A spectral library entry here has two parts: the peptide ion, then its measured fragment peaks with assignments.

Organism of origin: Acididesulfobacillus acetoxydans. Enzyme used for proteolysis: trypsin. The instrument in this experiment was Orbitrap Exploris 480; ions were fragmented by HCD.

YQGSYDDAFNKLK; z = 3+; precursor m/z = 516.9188
102.056=2.7;
119.049=2.9;
120.081=9.8 (F immonium);
129.103=15.3 (y1-H2O);
130.087=4.9 (y1-NH3);
136.076=100.0 (Y immonium);
145.061=2.5 (internal GS);
147.045=5.1;
147.113=12.1 (y1);
175.120=7.6;
181.098=20.4;
223.108=3.3;
226.120=3.4;
243.146=3.4 (internal NK);
255.147=8.6;
258.077=2.3;
260.198=4.7 (y2);
272.173=6.6;
275.103=4.2 (b2-NH3);
279.098=2.8 (internal YD);
290.114=2.7;
292.130=7.6 (b2);
360.727=2.3 (y6^2+);
388.292=3.3 (y3);
391.163=2.8;
392.247=3.4;
392.750=5.2;
418.240=2.6 (y7^2+);
475.752=3.9 (y8^2+);
484.326=3.5 (y4-H2O);
485.323=3.4;
491.335=3.0;
499.267=3.0;
502.337=8.0 (y4);
507.794=2.3;
510.639=4.8;
510.970=5.3;
521.317=2.7;
557.285=8.8 (y9^2+);
600.800=4.7 (y10^2+);
613.367=2.7;
614.376=5.9;
615.368=2.8;
620.808=3.2;
629.311=15.8 (y11^2+);
639.375=8.3;
639.864=5.4;
640.356=3.5;
649.401=10.1 (y5);
653.372=3.2;
684.335=6.1 (y12-H2O^2+);
684.830=14.7 (y12-NH3^2+);
687.410=2.3;
695.927=5.1;
696.419=2.8;
720.443=8.9 (y6);
761.440=3.5;
763.438=3.2;
764.448=4.1;
817.458=3.7 (y7-H2O);
818.461=11.4;
835.474=10.4 (y7);
950.497=14.4 (y8);
1113.550=3.8
Estimated confidence: 99%

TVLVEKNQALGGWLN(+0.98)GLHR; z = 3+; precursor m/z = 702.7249
101.072=5.7 (Q immonium);
129.103=11.0;
130.065=4.2;
157.134=3.7 (internal AL-CO);
159.092=30.3 (W immonium);
173.129=100.0 (a2);
175.120=14.6 (y1);
185.130=4.2 (internal AL);
185.166=7.1 (internal VL-CO);
201.124=62.3 (b2);
213.161=6.0 (internal VL);
240.136=5.3;
244.110=4.3 (internal GW);
256.165=3.2;
272.173=3.4;
299.161=4.3 (y5^2+);
301.131=4.1 (internal GGW);
312.180=6.3 (y2);
314.209=23.0 (b3);
355.702=7.4 (y6^2+);
413.279=5.7 (b4);
440.229=4.9 (y7-NH3^2+);
442.242=3.9 (internal KNQA);
456.763=6.2 (b8^2+);
482.286=37.6 (y4);
492.278=3.5 (b9^2+);
505.766=6.2 (y9^2+);
542.322=3.8 (b5);
562.303=3.5 (y10^2+);
571.284=3.7;
580.287=5.5 (y5-NH3);
597.313=75.6 (y5);
610.839=3.5;
670.353=4.3;
684.380=4.2;
698.859=3.6;
710.397=49.6 (y6);
755.455=3.8;
766.419=4.8;
782.924=9.0 (y14^2+);
783.435=19.1;
838.437=3.6 (y15-H2O^2+);
838.943=4.0 (y15-H2O^2+ isotope);
847.449=13.0 (y15^2+);
879.480=3.3;
889.432=5.0;
896.495=15.2;
896.984=13.6 (y16^2+);
897.484=21.0 (y16^2+ isotope);
912.517=3.6 (b8);
944.519=4.8 (y17-H2O^2+);
945.011=6.5 (y17-NH3^2+);
953.517=44.3 (y17^2+);
956.506=3.5;
966.524=3.4 (b18^2+);
983.558=13.5 (b9);
993.527=3.8;
1010.525=61.5 (y9);
1018.590=5.6;
1123.607=16.6 (y10);
1194.652=8.9 (y11);
1195.636=6.6;
1210.686=8.2 (b12);
1436.743=5.2 (y13)
Estimated confidence: 99%